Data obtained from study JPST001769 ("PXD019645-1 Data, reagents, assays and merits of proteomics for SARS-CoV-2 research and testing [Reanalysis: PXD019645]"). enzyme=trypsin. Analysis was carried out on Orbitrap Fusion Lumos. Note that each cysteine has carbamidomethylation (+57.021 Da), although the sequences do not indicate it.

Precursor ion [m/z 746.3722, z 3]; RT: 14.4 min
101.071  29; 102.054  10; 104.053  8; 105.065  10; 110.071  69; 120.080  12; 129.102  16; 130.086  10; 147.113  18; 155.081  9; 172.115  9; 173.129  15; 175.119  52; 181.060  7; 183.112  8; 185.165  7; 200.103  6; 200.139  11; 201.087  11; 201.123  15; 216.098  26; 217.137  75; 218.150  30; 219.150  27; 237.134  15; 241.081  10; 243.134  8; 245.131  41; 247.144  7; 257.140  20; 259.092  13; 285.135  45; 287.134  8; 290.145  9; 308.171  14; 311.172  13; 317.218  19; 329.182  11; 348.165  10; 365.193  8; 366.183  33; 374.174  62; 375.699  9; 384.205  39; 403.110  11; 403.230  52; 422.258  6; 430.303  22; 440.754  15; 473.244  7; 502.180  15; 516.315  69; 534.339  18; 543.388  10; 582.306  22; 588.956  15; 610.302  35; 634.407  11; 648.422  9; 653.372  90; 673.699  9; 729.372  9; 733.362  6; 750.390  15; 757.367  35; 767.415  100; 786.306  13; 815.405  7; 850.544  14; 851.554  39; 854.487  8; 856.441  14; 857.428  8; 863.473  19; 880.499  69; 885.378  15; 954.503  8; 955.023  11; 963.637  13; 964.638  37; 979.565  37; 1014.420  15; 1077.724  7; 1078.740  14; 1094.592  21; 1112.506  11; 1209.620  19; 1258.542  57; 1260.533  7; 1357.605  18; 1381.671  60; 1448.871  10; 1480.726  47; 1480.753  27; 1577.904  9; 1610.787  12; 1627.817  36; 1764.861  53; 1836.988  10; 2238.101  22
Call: MLEVHFVGDDDVLNHILDR, 99%
Molecular formula: C98H153N27O31S
Theoretical neutral mass: 2236.0947 Da
Precursor mass error: +0.1 ppm
Matched intensity: 64%
Bond coverage: 16 of 18
Order not shown by the fragments: M1-L2, G8-D9
Peaks accounted for:
- imm(E), 102.054
- imm(M), 104.053
- imm(H), 110.071
- imm(F), 120.080
- y1+, 175.119
- a2+, 217.137
- internal FV-CO, 219.150
- internal VH, 237.134
- internal LE, 243.134
- b2+, 245.131
- internal FV, 247.144
- internal HF-CO, 257.140
- internal HF, 285.135
- y2+, 290.145
- internal LNH, 365.193
- b3+, 374.174
- y6-NH3++, 375.699
- internal VHF, 384.205
- internal GDDD, 403.110
- y3+, 403.230
- y7++, 440.754
- b4+, 473.244
- y4+, 516.315
- a5+, 582.306
- b5+, 610.302
- y5+, 653.372
- a6+, 729.372
- y6-NH3+, 750.390
- b6+, 757.367
- y6+, 767.415
- b7+, 856.441
- y7-NH3+, 863.473
- y7+, 880.499
- y8+, 979.565
- y9+, 1094.592
- y10+, 1209.620
- b11+, 1258.542
- b12+, 1357.605
- y12+, 1381.671
- y13+, 1480.726
- y14-NH3+, 1610.787
- y14+, 1627.817
- y15+, 1764.861